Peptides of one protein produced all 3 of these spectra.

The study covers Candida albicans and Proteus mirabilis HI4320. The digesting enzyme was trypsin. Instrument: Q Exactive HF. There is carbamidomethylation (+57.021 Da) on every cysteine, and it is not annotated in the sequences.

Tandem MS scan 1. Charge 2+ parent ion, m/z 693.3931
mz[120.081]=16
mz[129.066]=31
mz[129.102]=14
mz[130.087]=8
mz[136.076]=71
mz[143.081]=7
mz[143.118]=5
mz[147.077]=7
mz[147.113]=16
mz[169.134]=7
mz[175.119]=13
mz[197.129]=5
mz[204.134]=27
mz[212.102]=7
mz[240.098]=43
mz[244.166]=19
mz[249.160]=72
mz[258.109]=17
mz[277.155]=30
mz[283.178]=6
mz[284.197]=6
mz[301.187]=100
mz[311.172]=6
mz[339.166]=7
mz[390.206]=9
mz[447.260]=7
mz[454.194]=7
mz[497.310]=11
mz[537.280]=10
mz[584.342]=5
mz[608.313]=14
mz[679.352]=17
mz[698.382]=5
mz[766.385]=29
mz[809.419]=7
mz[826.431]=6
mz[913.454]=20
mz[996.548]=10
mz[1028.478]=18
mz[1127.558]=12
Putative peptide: YLLGIQNSPVPGK, secure, 99%
What each peak is:
y1-H2O: 129.102
y1-NH3: 130.087
imm Y: 136.076
y1: 147.113
int. PV-CO: 169.134
int. PV: 197.129
y2: 204.134
a2: 249.160
b2: 277.155
y3-H2O: 283.178
int. LLG: 284.197
y3: 301.187
b4: 447.260
y5: 497.310
y6: 584.342
y7: 698.382
y8-NH3: 809.419
y10: 996.548
Looks chimeric with: EQVDFSAAFGSAR, 2+, precursor 692.83. Ions: y1 175.119, b2 258.109, y4 390.206, y5 537.280, y6 608.313, y7 679.352, y8 766.385, y9 913.454, y10 1028.478

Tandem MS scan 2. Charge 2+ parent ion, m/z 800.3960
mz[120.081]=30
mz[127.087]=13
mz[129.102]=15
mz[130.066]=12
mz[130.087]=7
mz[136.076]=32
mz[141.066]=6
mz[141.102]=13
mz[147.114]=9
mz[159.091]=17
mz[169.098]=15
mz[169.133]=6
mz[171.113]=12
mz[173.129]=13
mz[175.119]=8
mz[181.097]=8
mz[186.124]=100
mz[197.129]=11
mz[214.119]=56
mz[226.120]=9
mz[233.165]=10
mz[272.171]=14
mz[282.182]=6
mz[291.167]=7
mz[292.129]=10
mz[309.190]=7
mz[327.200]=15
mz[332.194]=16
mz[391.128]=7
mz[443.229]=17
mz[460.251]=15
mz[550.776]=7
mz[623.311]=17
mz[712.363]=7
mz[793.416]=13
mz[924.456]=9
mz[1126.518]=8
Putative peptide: NVLFSDMGLYQGQK, secure, 99%
What each peak is:
imm F: 120.081
y1-H2O: 129.102
y1-NH3: 130.087
imm Y: 136.076
y1: 147.114
int. GL: 171.113
a2: 186.124
b2: 214.119
int. YQ: 292.129
b3-H2O: 309.190
b3: 327.200
y3: 332.194
int. SDMG: 391.128
y4-NH3: 443.229
y4: 460.251
y5: 623.311
y7: 793.416
y8: 924.456
y10: 1126.518

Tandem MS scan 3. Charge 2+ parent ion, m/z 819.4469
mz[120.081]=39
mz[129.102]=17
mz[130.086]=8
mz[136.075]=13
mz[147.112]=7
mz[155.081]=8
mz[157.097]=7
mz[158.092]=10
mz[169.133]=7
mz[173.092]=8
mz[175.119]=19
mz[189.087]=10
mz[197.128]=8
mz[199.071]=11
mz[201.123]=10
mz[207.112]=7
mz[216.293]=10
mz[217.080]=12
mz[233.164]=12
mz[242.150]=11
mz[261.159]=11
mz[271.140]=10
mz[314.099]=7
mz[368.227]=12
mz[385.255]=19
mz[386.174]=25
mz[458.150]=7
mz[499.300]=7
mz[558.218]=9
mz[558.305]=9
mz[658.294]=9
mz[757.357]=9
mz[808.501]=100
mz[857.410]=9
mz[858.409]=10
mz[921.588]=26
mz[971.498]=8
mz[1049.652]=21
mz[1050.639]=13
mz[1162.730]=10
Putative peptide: DTDGSLQLPVLNPLR, secure, 99%
What each peak is:
y1-NH3: 158.092
int. PV-CO: 169.133
y1: 175.119
a2: 189.087
int. PV: 197.128
b2-H2O: 199.071
int. SL: 201.123
b2: 217.080
int. LQ: 242.150
b3-H2O: 314.099
y3-NH3: 368.227
y3: 385.255
b5-H2O: 458.150
y4: 499.300
y7: 808.501
y8: 921.588
y9: 1049.652
y10: 1162.730

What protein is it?
Membrane protein (PMI0736, B4ET48, Proteus mirabilis).

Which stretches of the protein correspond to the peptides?
DTDGSLQLPVLNPLR (508-522), NVLFSDMGLYQGQK (535-548), YLLGIQNSPVPGK (888-900).

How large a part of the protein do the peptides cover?
42 of 1182 residues (4%).